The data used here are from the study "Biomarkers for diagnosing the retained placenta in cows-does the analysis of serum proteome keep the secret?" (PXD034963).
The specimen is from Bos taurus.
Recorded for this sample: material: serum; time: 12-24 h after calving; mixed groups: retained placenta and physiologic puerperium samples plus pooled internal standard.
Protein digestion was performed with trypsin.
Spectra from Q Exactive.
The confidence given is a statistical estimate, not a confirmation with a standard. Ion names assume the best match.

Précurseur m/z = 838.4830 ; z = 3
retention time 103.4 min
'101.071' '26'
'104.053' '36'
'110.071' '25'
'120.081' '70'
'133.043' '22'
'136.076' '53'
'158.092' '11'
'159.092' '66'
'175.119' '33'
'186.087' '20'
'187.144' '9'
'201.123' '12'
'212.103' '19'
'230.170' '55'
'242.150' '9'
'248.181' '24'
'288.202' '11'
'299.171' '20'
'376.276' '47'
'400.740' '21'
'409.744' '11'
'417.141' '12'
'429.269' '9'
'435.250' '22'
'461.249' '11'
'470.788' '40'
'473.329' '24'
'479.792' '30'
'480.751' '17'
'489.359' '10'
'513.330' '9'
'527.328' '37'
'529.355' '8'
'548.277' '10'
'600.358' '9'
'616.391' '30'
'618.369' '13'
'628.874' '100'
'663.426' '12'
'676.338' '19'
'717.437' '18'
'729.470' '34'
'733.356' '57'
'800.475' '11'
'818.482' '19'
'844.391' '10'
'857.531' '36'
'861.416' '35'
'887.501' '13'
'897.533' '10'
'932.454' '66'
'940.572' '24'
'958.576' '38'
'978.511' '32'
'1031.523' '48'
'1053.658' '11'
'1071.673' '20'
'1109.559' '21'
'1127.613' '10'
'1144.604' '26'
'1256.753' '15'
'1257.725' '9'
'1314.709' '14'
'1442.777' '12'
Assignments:
mz,ion
175.119,y1
461.249,y4
548.277,y5
676.338,y7
733.356,y8
861.416,y9
932.454,y10
1031.523,y11
1144.604,y12
1314.709,y14
1442.777,y15
529.355,b3
616.391,b4
729.470,b5
857.531,b6
958.576,b7
1071.673,b8
1256.753,b10
158.092,y1-NH3
844.391,y9-NH3
940.572,b7-H2O
1053.658,b8-H2O
186.087,internal GGA
299.171,internal IQG
101.071,imm. Q
230.170,tag ion
Proposed sequence: [TMT6plex]-VLSSLQTIQGLLVAQGGASSQAR
Posterior probability: 0.99
Competing matches: -
Modifications: a TMT 6/10/11-plex tag on the N-terminus
Formula: C105[13C]4H190N31[15N]O35
Monoisotopic mass: 2512.4176 Da
Precursor error: +3.8 ppm
Matched intensity: 43%
Neutral mass: 2512.427 Da